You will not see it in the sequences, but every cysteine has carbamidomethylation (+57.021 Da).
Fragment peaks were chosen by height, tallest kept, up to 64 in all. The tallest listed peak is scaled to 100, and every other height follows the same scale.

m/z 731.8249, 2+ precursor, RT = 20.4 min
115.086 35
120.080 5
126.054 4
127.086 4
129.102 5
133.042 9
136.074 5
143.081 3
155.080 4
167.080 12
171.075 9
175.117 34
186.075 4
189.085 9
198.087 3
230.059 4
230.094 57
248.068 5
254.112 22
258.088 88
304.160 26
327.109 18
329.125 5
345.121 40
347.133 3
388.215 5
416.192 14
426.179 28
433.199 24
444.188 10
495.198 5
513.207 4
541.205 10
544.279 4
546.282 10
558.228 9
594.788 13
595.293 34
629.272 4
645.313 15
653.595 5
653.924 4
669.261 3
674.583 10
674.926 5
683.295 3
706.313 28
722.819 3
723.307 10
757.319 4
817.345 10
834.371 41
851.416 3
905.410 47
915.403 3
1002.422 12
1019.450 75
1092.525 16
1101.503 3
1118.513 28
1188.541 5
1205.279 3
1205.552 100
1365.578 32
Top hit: PCSVNAQCIEER
Estimated probability: 99%
Chemical formula: C57H95N19O22S2; Monoisotopic mass: 1461.6340 Da; Bond coverage: 11 of 11; Protein match: Thrombospondin-4 (THBS4, P35443); Position in protein: 431-442; Organism: Homo sapiens; Residues the ladder does not order: none
Matched peaks: y1 = 175.12 | y2 = 304.16 | y3 = 433.20 | y4 = 546.28 | y5 = 706.31 | y6 = 834.37 | y7 = 905.41 | y8 = 1019.45 | y9 = 1118.51 | y10 = 1205.55 | y11 = 1365.58 | y11(2+) = 683.30 | b2 = 258.09 | b3 = 345.12 | b4 = 444.19 | b5 = 558.23 | b6 = 629.27 | b7 = 757.32 | y6-17 = 817.35 | y8-17 = 1002.42 | y9-17 = 1101.50 | b3-18 = 327.11 | b4-18 = 426.18 | b5-17 = 541.21 | a2 = 230.09 | a4 = 416.19 | prec-18(2+) = 722.82 | prec-17(2+) = 723.31 | CS-18 internal = 230.06 | CS internal = 248.07 | CSV-18 internal = 329.13 | CSV internal = 347.13 | imm(C(cam)) = 133.04

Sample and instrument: The analysed material came from Homo sapiens. The sample: material: urine; clinical group: healthy; extract: protein fraction (ultrafiltration retentate, digested); fraction: fraction 3-5; method: LC-MS/MS, Q Exactive. Frag. method: HCD.